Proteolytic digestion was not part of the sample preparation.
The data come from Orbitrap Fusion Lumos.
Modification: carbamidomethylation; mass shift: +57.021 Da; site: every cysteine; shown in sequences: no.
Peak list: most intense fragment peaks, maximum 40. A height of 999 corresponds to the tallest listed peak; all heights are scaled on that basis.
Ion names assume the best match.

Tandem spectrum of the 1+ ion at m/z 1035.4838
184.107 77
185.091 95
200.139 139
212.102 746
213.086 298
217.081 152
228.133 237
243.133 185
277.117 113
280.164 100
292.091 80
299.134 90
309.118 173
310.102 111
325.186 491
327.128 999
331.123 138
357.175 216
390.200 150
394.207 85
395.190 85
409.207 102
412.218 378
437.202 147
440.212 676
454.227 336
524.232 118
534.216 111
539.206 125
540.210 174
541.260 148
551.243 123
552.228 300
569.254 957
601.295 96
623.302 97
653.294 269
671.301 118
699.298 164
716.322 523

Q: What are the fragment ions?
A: 213.086 b2 | 327.128 b3 | 440.212 b4 | 569.254 b5 | 716.322 b6 | 551.243 b5-H2O | 552.228 b5-NH3 | 699.298 b6-NH3 | 185.091 a2 | 299.134 a3 | 412.218 a4 | 541.260 a5 | 184.107 int(PN-CO) | 200.139 int(NL-CO) | 212.102 int(PN) | 228.133 int(NL) | 243.133 int(LE) | 277.117 int(EF) | 325.186 int(PNL) | 357.175 int(NLE) | 390.200 int(LEF) | 454.227 int(PNLE) | 601.295 int(PNLEF)

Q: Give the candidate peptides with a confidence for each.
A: DPNLEFVAM
Chance of being right: 99%
Next best: none in contention

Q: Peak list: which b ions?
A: b2, b3, b4, b5 and b6.